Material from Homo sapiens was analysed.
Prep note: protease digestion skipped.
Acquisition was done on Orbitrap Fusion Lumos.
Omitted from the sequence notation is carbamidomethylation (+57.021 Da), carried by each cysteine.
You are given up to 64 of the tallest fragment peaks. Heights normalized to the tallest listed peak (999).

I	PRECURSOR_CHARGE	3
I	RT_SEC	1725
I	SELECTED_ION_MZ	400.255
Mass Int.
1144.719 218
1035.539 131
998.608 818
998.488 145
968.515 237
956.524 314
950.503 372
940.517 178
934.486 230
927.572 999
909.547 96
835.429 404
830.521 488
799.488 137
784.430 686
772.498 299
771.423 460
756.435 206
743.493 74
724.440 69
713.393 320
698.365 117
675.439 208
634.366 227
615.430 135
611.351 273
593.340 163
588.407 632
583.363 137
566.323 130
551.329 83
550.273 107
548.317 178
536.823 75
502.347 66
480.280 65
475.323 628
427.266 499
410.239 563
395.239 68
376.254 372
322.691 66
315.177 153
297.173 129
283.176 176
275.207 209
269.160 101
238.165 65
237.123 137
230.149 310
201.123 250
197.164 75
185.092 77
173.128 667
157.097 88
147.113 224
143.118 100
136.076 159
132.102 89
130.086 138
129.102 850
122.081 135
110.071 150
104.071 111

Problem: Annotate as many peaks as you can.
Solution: y1 = 147.11; y2 = 275.21; y3 = 376.25; y4 = 475.32; y4^2 = 238.17; y5 = 588.41; y6 = 675.44; y7 = 772.50; b4 = 427.27; b6 = 611.35; b7 = 724.44; y1-H2O = 129.10; y1-NH3 = 130.09; b4-NH3 = 410.24; b6-H2O = 593.34; b6-H2O^2 = 297.17

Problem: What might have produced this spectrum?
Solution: KLANPSIVTKK 99%

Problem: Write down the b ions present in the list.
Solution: b4, b6 and b7.

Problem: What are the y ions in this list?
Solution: y1, y2, y3, y4, y5, y6 and y7.

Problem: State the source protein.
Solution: DNA polymerase zeta catalytic subunit (REV3L, O60673), residues 1180 to 1190.

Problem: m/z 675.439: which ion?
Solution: It is y6 at m/z 675.439: the last 6 residues (SIVTKK), charge 1+.